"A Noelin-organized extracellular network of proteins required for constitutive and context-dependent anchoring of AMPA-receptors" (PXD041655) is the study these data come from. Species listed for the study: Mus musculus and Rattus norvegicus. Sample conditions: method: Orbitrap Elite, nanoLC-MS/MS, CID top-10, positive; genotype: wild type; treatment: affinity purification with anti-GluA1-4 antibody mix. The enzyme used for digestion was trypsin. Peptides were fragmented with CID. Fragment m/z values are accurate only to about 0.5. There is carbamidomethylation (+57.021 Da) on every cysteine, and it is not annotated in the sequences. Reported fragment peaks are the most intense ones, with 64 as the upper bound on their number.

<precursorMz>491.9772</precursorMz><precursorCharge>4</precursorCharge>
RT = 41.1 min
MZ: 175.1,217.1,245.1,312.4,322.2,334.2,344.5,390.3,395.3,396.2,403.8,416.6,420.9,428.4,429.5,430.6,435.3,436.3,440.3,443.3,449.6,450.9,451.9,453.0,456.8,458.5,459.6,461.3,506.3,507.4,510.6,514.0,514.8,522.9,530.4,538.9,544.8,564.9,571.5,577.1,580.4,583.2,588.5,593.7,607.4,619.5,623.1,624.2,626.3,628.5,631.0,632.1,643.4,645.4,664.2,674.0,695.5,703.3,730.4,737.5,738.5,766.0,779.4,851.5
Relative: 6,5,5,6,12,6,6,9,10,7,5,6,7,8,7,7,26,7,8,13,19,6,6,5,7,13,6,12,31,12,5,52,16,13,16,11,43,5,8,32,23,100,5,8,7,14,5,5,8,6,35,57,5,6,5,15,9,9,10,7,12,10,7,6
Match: AM(ox)DNKETDQHCLALFR (high)
Modified residues: oxidation on M2 | Molecular formula: C81H129N25O28S2 | Monoisotopic mass: 1963.8880 Da | Error: -4.2 ppm | Intensity explained: 54% | Bonds covered: 13 of 15
Fragment assignments: 175.1 is y1; 322.2 is y2; 334.2 is b3; 390.3 is y6++ or b10-H2O+++; 435.3 is y3; 436.3 is y3 iso1; 461.3 is b8++; 506.3 is y4; 507.4 is y4 iso1; 522.9 is y8++; 544.8 is y13+++; 580.4 is y9++; 583.2 is y14+++; 593.7 is b10++; 619.5 is y5; 631.0 is y10++; 632.1 is y15+++; 674.0 is b11++; 695.5 is y11++; 730.4 is b12++; 766.0 is b13++; 779.4 is y6